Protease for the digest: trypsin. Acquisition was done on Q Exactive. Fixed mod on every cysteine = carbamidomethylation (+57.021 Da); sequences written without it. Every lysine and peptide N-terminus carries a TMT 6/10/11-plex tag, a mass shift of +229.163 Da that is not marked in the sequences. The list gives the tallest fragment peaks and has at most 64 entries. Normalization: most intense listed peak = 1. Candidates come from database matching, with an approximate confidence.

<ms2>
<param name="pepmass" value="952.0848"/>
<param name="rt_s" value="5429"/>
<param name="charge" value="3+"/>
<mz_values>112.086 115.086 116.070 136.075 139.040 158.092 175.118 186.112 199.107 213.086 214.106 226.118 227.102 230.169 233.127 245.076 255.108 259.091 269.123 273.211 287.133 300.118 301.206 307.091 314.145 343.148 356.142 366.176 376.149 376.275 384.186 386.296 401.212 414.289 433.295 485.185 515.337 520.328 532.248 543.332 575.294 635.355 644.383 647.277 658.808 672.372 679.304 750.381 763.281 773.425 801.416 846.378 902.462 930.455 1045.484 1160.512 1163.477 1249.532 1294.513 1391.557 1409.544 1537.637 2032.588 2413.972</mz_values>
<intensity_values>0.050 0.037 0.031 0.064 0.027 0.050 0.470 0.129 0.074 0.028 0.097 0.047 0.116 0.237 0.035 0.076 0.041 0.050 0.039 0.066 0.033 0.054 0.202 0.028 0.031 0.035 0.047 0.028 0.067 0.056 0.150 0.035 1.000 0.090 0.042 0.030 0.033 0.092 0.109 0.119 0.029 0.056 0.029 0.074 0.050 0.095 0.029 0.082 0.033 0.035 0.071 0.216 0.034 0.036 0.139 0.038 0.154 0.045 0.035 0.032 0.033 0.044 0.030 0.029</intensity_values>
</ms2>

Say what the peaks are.
112.086 (immonium R-NH3), 136.075 (immonium Y), 158.092 (y1-NH3+), 175.118 (y1+), 199.107 (internal PE-CO), 213.086 (internal DP), 227.102 (internal PE), 230.169 (tag ion), 245.076 (internal ED), 259.091 (internal EE), 273.211 (a1+), 287.133 (y2-NH3+), 301.206 (b1+), 356.142 (internal PEE), 376.149 (internal PYD), 384.186 (y3-NH3+), 386.296 (a2+), 401.212 (y3+), 414.289 (b2+), 485.185 (internal PEEE), 515.337 (a3+), 532.248 (internal DRPY), 543.332 (b3+), 644.383 (a4+), 658.808 (b9++), 672.372 (b4+), 679.304 (y5+), 773.425 (a5+), 801.416 (b5+), 846.378 (b12++), 902.462 (a6+), 930.455 (b6+), 1045.484 (b7+), 1160.512 (b8+), 1163.477 (y9+)

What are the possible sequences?
  ALEEEEDDRPYDPEEEYDPER: 99%